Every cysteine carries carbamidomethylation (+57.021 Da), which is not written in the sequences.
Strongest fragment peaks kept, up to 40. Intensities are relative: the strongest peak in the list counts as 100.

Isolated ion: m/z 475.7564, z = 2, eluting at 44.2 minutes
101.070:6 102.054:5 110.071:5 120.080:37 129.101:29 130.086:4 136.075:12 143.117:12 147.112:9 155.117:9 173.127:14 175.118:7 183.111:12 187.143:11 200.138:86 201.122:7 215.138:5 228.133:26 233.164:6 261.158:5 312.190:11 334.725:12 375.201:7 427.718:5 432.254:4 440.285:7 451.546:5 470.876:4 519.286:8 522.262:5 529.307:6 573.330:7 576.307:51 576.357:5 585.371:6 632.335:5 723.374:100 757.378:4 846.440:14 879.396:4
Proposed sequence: NLFGSGSLR, probability 99%
Elemental formula: C41H67N13O13
Theoretical neutral mass: 949.4981 Da
Precursor error: +0.1 ppm
Matched intensity: 64%
Protein: Kinesin-like protein KIF1A (KIF1A, Q12756)
Protein positions: 1306-1314
Observed mass: 949.498 Da
Order not fixed by the main ion series: N1-L2, G6-L8
Peak assignments: y1 175.118, y4 432.254, y5 519.286, y6 576.307, y7 723.374, b2 228.133, b3 375.201, a2 200.138, SL-CO internal 173.127, SL-H2O internal 183.111, SL internal 201.122, LF-CO internal 233.164, LF internal 261.158, F immonium 120.080

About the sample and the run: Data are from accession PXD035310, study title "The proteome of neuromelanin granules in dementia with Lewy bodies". Sample organism: Homo sapiens. The digesting enzyme was trypsin. These are HCD spectra acquired on Orbitrap Fusion Lumos.